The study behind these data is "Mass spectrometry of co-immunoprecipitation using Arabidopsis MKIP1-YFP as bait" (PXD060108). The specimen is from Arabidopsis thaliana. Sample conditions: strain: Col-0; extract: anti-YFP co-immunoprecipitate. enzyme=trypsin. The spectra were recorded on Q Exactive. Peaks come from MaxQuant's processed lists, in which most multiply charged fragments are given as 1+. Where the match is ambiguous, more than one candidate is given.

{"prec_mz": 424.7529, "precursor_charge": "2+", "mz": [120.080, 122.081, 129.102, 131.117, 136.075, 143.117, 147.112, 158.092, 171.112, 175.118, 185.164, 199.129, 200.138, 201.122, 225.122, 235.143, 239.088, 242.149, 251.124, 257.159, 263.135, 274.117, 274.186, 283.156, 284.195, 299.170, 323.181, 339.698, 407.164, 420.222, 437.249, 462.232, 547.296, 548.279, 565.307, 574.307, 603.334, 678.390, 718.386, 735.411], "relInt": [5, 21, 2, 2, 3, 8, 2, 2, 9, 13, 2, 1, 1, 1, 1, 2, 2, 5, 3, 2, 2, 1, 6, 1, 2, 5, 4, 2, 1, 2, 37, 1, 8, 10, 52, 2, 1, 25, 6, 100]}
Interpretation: LGLQYVR (confident, 99%)
Calculated mass: 847.4916 Da; Mass error: -0.4 ppm; Matched intensity: 84%; Bond coverage: 6 of 6; Residues whose order the peaks leave open: none
Peak annotations:
Imm-Y	136.075
a2	143.117
y1-NH3	158.092
b2	171.112
y1	175.118
internal LQ	242.149
y2-NH3	257.159
y2	274.186
y4++	283.156
b3	284.195
internal GLQ	299.170
y5++	339.698
y3-NH3	420.222
y3	437.249
internal GLQY	462.232
y4-H2O	547.296
y4-NH3	548.279
y4	565.307
y5	678.390
y6-NH3	718.386
y6	735.411